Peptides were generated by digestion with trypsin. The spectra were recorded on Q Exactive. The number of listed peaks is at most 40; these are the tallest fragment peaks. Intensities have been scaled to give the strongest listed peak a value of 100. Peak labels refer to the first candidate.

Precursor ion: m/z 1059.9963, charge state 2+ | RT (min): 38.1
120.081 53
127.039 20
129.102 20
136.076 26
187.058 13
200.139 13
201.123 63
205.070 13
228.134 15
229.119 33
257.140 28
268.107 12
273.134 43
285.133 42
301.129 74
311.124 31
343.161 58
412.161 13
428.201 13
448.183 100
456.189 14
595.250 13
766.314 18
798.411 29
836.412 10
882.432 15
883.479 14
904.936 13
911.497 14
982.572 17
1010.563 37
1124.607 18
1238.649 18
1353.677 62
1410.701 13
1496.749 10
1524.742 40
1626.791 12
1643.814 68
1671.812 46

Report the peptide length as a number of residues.
Length: 18 residues.

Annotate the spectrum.
  311.124 y2 +YE
  448.183 y3 +H
  595.250 y4 +F
  766.314 y6 +GN
  229.119 b2 +DI
  343.161 b3 +N
  798.411 b7
  911.497 b8 +I
  1010.563 b9 +V
  1124.607 b10 +N
  1238.649 b11 +N
  1353.677 b12 +D
  1410.701 b13 +G
  1524.742 b14 +N
  1671.812 b15 +F
  836.412 b15(2+)
  904.936 b16(2+) +H
  201.123 a2
  982.572 a9
  1496.749 a14
  1643.814 a15
  200.139 int IN-CO
  228.134 int IN
  257.140 int FH-CO
  273.134 int HY-CO
  285.133 int FH
  301.129 int HY
  120.081 F immonium
  136.076 Y immonium

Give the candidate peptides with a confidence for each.
DINLGERIVNNDGNFHYE
Chance of being right: 99%
Competing matches: none

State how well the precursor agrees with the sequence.
Using the theoretical m/z of 1059.9956, one obtains an error of +0.7 ppm.

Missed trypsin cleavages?
1, C-terminal to R7.